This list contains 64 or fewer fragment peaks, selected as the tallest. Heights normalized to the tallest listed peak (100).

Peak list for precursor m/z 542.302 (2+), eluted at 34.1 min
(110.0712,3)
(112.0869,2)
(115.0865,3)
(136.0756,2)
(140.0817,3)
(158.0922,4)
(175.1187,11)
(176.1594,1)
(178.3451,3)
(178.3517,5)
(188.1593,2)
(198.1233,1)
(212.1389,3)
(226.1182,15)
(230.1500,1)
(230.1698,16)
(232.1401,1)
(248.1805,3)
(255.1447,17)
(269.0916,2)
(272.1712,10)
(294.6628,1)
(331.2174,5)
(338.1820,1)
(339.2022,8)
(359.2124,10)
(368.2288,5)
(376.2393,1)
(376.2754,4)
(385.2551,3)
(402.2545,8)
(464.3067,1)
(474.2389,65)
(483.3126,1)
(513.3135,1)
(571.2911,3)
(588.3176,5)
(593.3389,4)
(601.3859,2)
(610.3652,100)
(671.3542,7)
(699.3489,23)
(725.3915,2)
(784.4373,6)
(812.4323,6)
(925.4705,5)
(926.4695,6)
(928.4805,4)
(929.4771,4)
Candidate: (+229.16)-EDPQLPR - 99%
Mods: a TMT 6/10/11-plex tag on the N-terminus | Molecular formula: C44[13C]4H79N12[15N]O15 | Calculated mass: 1082.5923 Da | Intensity explained: 81% | Bonds covered: 6 of 6
Fragment annotation:
  112.0869 Imm-R-NH3
  158.0922 y1-NH3
  175.1187 y1
  198.1233 internal-PQ-CO
  226.1182 internal-PQ
  230.1698 cleaved tag
  255.1447 y2-NH3
  272.1712 y2
  331.2174 a1
  339.2022 internal-PQL
  359.2124 b1
  368.2288 y3-NH3
  385.2551 y3
  474.2389 b2
  513.3135 y4
  571.2911 b3
  593.3389 y5-NH3
  610.3652 y5
  671.3542 a4
  699.3489 b4
  725.3915 y6
  784.4373 a5
  812.4323 b5

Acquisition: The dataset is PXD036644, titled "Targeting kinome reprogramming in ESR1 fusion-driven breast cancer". Organisms in this study: Homo sapiens and Mus musculus. Recorded for this sample: material: patient-derived xenograft tumor; clinical group: ER-positive breast cancer; fraction: 05. The enzyme used for digestion was trypsin. Instrument used: LTQ Orbitrap. Fragmentation used: HCD.